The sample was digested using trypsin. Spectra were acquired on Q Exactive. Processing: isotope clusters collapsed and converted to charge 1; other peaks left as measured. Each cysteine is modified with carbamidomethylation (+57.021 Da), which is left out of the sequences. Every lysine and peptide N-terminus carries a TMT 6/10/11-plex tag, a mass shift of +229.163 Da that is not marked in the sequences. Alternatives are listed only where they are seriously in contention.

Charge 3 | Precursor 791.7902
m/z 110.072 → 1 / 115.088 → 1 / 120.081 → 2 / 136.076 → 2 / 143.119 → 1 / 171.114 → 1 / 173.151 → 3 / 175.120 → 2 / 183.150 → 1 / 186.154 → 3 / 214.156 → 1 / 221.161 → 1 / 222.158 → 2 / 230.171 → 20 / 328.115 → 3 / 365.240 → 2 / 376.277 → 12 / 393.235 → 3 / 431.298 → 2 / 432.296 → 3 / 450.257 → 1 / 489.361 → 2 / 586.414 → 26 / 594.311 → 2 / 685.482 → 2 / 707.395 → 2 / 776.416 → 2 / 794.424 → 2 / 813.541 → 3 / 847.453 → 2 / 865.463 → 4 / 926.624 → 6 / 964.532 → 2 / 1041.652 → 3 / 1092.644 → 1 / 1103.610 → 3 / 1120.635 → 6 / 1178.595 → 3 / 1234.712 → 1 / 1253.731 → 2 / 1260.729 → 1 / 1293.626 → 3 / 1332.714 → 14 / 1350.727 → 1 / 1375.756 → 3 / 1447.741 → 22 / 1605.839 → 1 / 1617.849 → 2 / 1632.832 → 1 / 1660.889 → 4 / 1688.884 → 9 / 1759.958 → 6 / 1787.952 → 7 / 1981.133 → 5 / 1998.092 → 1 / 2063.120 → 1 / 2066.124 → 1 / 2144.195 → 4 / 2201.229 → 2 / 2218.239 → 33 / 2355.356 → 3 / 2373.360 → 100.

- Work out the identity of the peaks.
  376.28 (y1), 489.36 (y2), 586.41 (y3), 685.48 (y4), 813.54 (y6), 926.62 (y7), 1041.65 (y8), 1253.73 (y10), 1981.13 (y18), 393.24 (b1), 450.26 (b2), 594.31 (b4), 707.40 (b5), 794.42 (b6), 865.46 (b7), 964.53 (b8), 1120.64 (b9), 1332.71 (b11), 1447.74 (b12), 1617.85 (b14), 1688.88 (b15), 1787.95 (b16), 1998.09 (b18), 776.42 (b6-H2O), 847.45 (b7-H2O), 1103.61 (b9-NH3), 365.24 (a1), 1092.64 (a9), 1660.89 (a15), 1759.96 (a16), 2373.36 (precursor), 143.12 (int. AV-CO), 171.11 (int. AV), 328.12 (int. PDD), 136.08 (immonium Y), 230.17 (tag ion)

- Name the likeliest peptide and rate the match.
  YGGSLSAVRPDDLGAVPLK (confident)

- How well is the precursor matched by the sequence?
  Calculation gives m/z 791.7896, hence an error of +0.8 ppm.

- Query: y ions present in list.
  y1, y2, y3, y4, y6, y7, y8, y10 and y18.